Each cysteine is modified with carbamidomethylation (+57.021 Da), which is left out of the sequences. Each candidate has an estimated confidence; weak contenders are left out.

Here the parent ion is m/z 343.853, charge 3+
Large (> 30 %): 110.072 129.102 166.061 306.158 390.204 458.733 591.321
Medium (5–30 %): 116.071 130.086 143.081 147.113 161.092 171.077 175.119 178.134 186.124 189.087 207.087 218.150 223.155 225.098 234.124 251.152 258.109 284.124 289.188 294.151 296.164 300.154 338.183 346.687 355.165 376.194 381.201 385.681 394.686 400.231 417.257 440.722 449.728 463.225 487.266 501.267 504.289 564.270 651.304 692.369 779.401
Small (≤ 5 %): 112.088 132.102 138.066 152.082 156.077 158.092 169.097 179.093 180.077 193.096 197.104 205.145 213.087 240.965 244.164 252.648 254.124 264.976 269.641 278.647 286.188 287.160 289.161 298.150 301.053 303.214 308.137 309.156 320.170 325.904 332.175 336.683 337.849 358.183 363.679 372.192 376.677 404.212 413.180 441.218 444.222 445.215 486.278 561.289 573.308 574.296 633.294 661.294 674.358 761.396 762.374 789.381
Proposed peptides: {"IHSTSSNRK": "99%"}
Calculated monoisotopic mass: 1028.5363 Da | Intensity explained: 65% | Bond coverage: 8 of 8 | Protein: Adenylate kinase isoenzyme 5 (AK5, Q9Y6K8) | Location: 171-179 | Measured neutral mass: 1028.537 Da | Residues whose order the peaks leave open: none
Labelled peaks: 110.072 -> imm H; 112.088 -> imm R-NH3; 129.102 -> y1-H2O; 130.086 -> y1-NH3; 147.113 -> y1; 161.092 -> internal-ST-CO; 171.077 -> internal-ST-H2O; 189.087 -> internal-ST; 197.104 -> internal-HS-CO; 207.087 -> internal-HS-H2O; 223.155 -> a2; 225.098 -> internal-HS; 251.152 -> b2; 252.648 -> y4²⁺; 286.188 -> y2-NH3; 287.160 -> y5-H2O²⁺; 296.164 -> y5²⁺; 303.214 -> y2; 306.158 -> y8³⁺; 320.170 -> b3-H2O; 337.849 -> prec-H2O³⁺; 338.183 -> b3; 346.687 -> y6²⁺; 355.165 -> b7-H2O²⁺; 358.183 -> internal-SNR; 381.201 -> y7-H2O²⁺; 390.204 -> y7²⁺; 400.231 -> y3-NH3; 413.180 -> internal-HSTS; 417.257 -> y3; 445.215 -> internal-SSNR; 449.728 -> y8-H2O²⁺; 458.733 -> y8²⁺; 486.278 -> y4-H2O; 487.266 -> y4-NH3; 504.289 -> y4; 573.308 -> y5-H2O; 574.296 -> y5-NH3; 591.321 -> y5; 674.358 -> y6-H2O; 692.369 -> y6; 761.396 -> y7-H2O; 762.374 -> y7-NH3; 779.401 -> y7

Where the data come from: This one is from Homo sapiens. The proteins were cleaved with trypsin. Fragmentation type: HCD.